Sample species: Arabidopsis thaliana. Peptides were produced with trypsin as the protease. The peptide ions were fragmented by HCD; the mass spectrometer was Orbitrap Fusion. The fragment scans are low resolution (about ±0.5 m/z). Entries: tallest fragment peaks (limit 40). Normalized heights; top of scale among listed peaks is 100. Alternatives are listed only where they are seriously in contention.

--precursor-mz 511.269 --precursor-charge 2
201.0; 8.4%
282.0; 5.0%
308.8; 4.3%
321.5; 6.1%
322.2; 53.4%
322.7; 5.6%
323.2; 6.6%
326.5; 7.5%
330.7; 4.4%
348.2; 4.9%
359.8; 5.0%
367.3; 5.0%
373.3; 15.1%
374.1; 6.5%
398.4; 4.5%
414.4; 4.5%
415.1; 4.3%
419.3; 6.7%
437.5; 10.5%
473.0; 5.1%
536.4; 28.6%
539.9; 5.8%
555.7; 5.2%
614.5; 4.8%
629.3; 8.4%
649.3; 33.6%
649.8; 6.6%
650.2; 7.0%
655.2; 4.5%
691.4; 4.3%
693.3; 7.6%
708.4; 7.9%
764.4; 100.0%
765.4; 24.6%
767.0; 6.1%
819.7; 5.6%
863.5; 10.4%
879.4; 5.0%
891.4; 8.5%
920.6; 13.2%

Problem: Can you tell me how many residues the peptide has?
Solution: Peptide length = 9 residues.

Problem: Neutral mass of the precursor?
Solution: Take the m/z, subtract 1.00728, multiply what remains by 2, and you get 1020.523 Da.

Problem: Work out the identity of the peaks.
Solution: y(2) at 322.2 | b(4) at 373.3 | y(3)-H2O at 419.3 | y(3) at 437.5 | y(4) at 536.4 | y(5) at 649.3 | y(6) at 764.4 | y(6) iso1 at 765.4 | y(7) at 863.5 | y(8) at 920.6

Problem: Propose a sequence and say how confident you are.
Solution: TGVDIVDFR, 99%